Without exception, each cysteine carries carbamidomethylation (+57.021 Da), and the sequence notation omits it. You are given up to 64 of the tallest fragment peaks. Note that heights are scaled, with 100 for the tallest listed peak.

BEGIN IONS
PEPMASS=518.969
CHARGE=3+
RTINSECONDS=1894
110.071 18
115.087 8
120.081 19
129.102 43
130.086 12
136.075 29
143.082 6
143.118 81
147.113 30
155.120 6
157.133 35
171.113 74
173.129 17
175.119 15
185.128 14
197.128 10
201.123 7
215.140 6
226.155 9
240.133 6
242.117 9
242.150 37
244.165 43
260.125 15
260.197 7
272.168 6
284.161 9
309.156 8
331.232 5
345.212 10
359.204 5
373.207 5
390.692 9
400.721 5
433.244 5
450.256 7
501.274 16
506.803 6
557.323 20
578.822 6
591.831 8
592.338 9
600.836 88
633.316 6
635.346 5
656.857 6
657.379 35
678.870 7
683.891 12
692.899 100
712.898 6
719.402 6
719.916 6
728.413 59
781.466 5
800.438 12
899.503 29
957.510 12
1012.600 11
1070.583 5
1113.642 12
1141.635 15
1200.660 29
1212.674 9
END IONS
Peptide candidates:
1) VAAISTIVNRGQTPK [0.99]
Modifications: none
Theoretical neutral mass: 1553.8889 Da
Matched intensity: 76%
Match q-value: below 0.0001
Source protein: Calcium-independent phospholipase A2-gamma (Pnpla8, Q8K1N1)
Residues: 556-570
Order not fixed by the main ion series: N9-Q12
Interpreted peaks:
| m/z | ion |
|---|---|
| 692.899 | y13++ |
| 600.836 | y11++ |
| 143.118 | a2 |
| 171.113 | b2 |
| 728.413 | y14++ |
| 244.165 | y2 |
| 129.102 | y1-H2O |
| 242.150 | b3 |
| 157.133 | int AI-CO |
| 657.379 | y12++ |
| 147.113 | y1 |
| 1200.660 | y11 |
| 899.503 | y8 |
| 557.323 | y10++ |
| 173.129 | int IS-CO |
| 185.128 | int AI |
| 683.891 | y13-H2O++ |
| 800.438 | y7 |
| 130.086 | y1-NH3 |
| 1113.642 | y10 |
| 1012.600 | y9 |
| 345.212 | y3 |
| 197.128 | int TI-H2O |
| 592.338 | y11-H2O++ iso1 |
| 226.155 | y2-H2O |
| 115.087 | int AA-CO |
| 591.831 | y11-H2O++ |
| 201.123 | int IS |
| 450.256 | y8++ |
| 143.082 | int AA |
| 506.803 | y9++ |
| 719.402 | y14-H2O++ |
| 215.140 | int TI |
| 373.207 | int AIST |
| 400.721 | y7++ |

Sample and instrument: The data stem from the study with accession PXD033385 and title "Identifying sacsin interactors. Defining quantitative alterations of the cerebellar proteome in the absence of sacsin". Organisms in this study: Homo sapiens and Mus musculus. Experimental condition: strain: C57BL/6; material: cerebellum; genotype: Sacs knockout; extract: whole tissue lysate (8 M urea); method: Orbitrap Exploris 480. Proteins were digested with trypsin. Frag. method: HCD.